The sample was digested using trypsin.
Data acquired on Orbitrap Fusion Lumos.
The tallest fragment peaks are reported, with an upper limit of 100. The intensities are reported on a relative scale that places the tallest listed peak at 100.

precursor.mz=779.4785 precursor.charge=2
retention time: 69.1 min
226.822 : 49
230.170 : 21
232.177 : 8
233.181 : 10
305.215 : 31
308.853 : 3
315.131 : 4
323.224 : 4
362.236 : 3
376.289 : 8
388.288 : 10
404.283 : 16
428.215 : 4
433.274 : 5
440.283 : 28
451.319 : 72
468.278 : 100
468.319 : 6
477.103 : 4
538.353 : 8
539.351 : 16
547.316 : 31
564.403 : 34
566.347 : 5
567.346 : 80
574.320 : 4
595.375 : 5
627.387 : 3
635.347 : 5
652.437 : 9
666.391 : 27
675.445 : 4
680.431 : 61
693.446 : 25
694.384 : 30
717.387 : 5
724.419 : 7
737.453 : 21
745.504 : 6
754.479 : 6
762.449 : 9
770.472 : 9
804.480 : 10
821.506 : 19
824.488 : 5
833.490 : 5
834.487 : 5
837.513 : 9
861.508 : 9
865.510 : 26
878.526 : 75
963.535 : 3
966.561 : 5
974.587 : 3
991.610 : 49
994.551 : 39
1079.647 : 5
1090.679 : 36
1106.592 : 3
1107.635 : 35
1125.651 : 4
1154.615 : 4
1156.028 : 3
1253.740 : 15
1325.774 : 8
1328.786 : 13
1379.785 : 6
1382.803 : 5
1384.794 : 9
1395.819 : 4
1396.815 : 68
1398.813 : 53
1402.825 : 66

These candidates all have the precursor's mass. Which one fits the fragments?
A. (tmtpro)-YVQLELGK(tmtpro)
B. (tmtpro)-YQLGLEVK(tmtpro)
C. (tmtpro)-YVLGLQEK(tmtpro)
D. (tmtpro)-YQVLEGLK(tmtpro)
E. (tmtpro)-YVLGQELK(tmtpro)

Candidate E.

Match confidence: 99%
Annotation: 305.215 cleaved tag, 315.131 int. GQE, 428.215 int. LGQE, 440.283 a1+, 451.319 y1+, 468.278 b1+, 539.351 a2+, 564.403 y2+, 567.346 b2+, 652.437 a3+, 680.431 b3+, 693.446 y3+, 737.453 b4+, 770.472 parent-H2O++, 804.480 y4-NH3+, 821.506 y4+, 837.513 a5+, 865.510 b5+, 878.526 y5+, 966.561 a6+, 974.587 y6-NH3+, 991.610 y6+, 994.551 b6+, 1079.647 a7+, 1090.679 y7+, 1107.635 b7+